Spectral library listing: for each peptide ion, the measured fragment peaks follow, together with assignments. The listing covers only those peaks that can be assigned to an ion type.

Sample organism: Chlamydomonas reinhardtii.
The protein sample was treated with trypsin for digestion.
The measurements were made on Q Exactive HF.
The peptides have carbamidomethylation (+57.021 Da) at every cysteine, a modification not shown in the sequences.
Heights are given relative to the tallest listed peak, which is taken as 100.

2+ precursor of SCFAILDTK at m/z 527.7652
mz[807.458]=100 [y7],
mz[476.272]=46 [y4],
mz[589.356]=33 [y5],
mz[363.188]=27 [y3],
mz[120.081]=18 [imm(F)],
mz[248.161]=18 [y2],
mz[789.449]=16 [y7-H2O],
mz[248.070]=14 [b2],
mz[332.197]=12 [FAI internal],
mz[395.139]=10 [b3],
mz[129.102]=9 [y1-H2O],
mz[220.075]=8 [a2],
mz[458.260]=8 [y4-H2O],
mz[466.172]=8 [b4],
mz[147.113]=7 [y1],
mz[230.150]=5 [y2-H2O],
mz[345.176]=5 [y3-H2O],
mz[379.145]=5 [CFA internal],
mz[342.202]=5 [ILD internal],
mz[330.164]=4 [LDT internal],
mz[130.086]=3 [y1-NH3],
mz[133.043]=1 [imm(C(cam))]
Estimated probability: 99%

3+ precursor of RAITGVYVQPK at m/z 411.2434
mz[499.298]=100 [b5],
mz[570.372]=47 [a6],
mz[634.355]=44 [y5],
mz[598.366]=30 [b6],
mz[244.165]=25 [y2],
mz[355.197]=16 [y3-NH3],
mz[129.102]=15 [y1-H2O],
mz[136.076]=13 [imm(Y)],
mz[481.283]=9 [b5-H2O],
mz[235.144]=6 [VY-CO internal],
mz[372.224]=6 [y3],
mz[442.276]=5 [b4],
mz[790.452]=5 [y7],
mz[341.230]=5 [b3],
mz[761.422]=4 [b7],
mz[313.234]=4 [a3],
mz[147.113]=4 [y1],
mz[263.139]=4 [VY internal],
mz[391.196]=3 [YVQ internal],
mz[212.637]=2 [b4-H2O²⁺],
mz[130.087]=1 [y1-NH3],
mz[414.284]=1 [a4]
Estimated probability: 99%